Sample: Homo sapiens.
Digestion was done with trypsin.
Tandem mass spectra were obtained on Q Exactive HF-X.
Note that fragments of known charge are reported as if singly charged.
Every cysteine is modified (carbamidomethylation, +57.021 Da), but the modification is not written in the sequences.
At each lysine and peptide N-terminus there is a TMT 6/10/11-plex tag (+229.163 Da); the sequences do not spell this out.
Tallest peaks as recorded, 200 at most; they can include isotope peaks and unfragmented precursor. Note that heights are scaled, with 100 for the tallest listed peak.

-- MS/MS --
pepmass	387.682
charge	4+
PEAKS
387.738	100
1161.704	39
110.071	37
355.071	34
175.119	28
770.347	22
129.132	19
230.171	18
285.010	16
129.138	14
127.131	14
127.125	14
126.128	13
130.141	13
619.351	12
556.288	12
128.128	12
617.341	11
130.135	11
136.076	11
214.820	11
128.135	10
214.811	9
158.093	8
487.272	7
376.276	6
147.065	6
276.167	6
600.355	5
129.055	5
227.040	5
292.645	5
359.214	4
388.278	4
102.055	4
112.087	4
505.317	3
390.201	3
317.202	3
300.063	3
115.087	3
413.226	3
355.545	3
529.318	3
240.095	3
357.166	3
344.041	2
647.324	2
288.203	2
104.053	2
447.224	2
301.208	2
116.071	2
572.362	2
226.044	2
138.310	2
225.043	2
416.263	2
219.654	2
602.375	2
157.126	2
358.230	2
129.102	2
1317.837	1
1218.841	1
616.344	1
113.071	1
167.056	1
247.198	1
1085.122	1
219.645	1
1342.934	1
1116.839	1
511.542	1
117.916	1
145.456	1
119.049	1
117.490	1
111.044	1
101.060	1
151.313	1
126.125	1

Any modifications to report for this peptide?
None to report.

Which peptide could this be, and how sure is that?
1) CGHEGMAYHTR (very high)

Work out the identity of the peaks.
175.119 is y1; 276.167 is y2; 413.226 is y3; 647.324 is y5; 390.201 is b1; 447.224 is b2; 292.645 is b3^2+; 357.166 is b4^2+; 770.347 is b5; 158.093 is y1-NH3; 556.288 is a3; 102.055 is E immonium; 104.053 is M immonium; 110.071 is H immonium; 112.087 is R-NH3 immonium; 136.076 is Y immonium; 230.171 is tag ion; 126.125 is tag reporter; 126.128 is tag reporter; 127.125 is tag reporter; 127.131 is tag reporter; 128.128 is tag reporter; 128.135 is tag reporter; 129.132 is tag reporter; 129.138 is tag reporter; 130.135 is tag reporter; 130.141 is tag reporter